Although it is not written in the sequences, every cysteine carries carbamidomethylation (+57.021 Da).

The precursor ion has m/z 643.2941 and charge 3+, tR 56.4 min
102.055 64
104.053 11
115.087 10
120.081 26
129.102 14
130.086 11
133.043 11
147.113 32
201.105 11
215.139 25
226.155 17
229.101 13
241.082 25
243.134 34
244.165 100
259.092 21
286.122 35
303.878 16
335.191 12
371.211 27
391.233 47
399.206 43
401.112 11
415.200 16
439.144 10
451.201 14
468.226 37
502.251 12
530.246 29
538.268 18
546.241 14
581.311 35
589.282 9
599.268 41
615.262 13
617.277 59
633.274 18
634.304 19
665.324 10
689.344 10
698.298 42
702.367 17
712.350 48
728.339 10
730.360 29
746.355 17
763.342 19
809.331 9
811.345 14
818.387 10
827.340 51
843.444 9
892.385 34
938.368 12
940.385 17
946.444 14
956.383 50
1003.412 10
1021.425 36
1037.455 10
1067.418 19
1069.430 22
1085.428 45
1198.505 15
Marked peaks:
147.113	y1 +K
244.165	y2 +P
391.233	y3 +F
538.268	y4 +M(+15.99)
698.298	y5 +C
827.340	y6 +E
956.383	y7 +E
1085.428	y8 +E
1198.505	y9 +L
229.101	b2 +PM
286.122	b3 +G
399.206	b4 +I
530.246	b5 +M
617.277	b6 +S
730.360	b7 +I
843.444	b8 +L
129.102	y1-18
130.086	y1-17
226.155	y2-18
634.304	y5-64
763.342	y6-64
809.331	y6-18
892.385	y7-64
938.368	y7-18
1021.425	y8-64
1067.418	y8-18
599.268	b6-18
712.350	b7-18
201.105	a2
371.211	a4
502.251	a5
589.282	a6
702.367	a7
215.139	internal LE-28
241.082	internal EE-18
243.134	internal LE
259.092	internal EE
102.055	imm(E)
104.053	imm(M)
120.081	imm(F)
133.043	imm(C(cam))
Proposed sequence: PMGIMSILEEECM(+15.99)FPK 99%
Mods: oxidation on M13
Molecular formula: C83H134N18O26S4
Intensity explained: 77%
Cleavages seen: 14 of 15
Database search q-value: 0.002
Stretches of unproven order: P1-M2

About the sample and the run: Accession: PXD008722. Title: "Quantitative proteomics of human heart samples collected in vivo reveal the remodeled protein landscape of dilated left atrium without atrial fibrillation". The material is from Homo sapiens. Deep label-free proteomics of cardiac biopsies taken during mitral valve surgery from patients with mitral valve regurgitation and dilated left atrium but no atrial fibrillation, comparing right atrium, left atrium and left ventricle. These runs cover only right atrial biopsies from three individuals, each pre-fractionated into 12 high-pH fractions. The sample: material: right atrium biopsy; clinical group: mitral valve regurgitation; fraction: 1. The protease here was trypsin. Fragmentation was carried out by HCD, with Q Exactive as the instrument.